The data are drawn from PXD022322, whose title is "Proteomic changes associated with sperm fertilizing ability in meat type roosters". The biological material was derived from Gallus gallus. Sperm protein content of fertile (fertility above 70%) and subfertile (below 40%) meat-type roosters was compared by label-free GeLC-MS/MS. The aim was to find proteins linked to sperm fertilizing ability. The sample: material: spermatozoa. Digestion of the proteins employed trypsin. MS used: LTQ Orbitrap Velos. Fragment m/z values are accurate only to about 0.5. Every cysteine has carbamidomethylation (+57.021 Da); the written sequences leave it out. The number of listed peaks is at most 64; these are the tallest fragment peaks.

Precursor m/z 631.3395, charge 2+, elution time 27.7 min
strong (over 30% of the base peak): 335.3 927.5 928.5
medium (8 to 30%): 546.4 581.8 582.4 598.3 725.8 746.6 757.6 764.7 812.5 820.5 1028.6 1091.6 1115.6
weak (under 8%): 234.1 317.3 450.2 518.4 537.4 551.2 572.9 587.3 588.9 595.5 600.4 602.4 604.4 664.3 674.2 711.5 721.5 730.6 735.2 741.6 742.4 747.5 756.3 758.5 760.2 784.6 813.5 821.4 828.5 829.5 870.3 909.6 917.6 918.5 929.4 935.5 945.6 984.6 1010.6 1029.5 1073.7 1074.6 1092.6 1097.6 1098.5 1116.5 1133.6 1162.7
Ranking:
#1 VAGVDRLTDTSK, 0.99
Modifications: none | Molecular formula: C52H92N16O20 | Share of listed intensity explained: 66% | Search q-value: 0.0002 | Protein match: Tubulin polymerization promoting protein family member 2 (TPPP2, A0A8V0YA00) | Protein positions: 113-124 | Order not shown by the fragments: G3-V4
What each peak is:
234.1 → y2
335.3 → y3
450.2 → y4
551.2 → y5
664.3 → y6
820.5 → y7
935.5 → y8
1091.6 → y10
546.4 → y10++
1162.7 → y11
581.8 → y11++
598.3 → b6
711.5 → b7
812.5 → b8
927.5 → b9
1028.6 → b10
1115.6 → b11
317.3 → y3-H2O
917.6 → y8-H2O
909.6 → b9-H2O
1010.6 → b10-H2O
1097.6 → b11-H2O
813.5 → b8 isotope
821.4 → y7 isotope
928.5 → b9 isotope
1029.5 → b10 isotope
1092.6 → y10 isotope
1116.5 → b11 isotope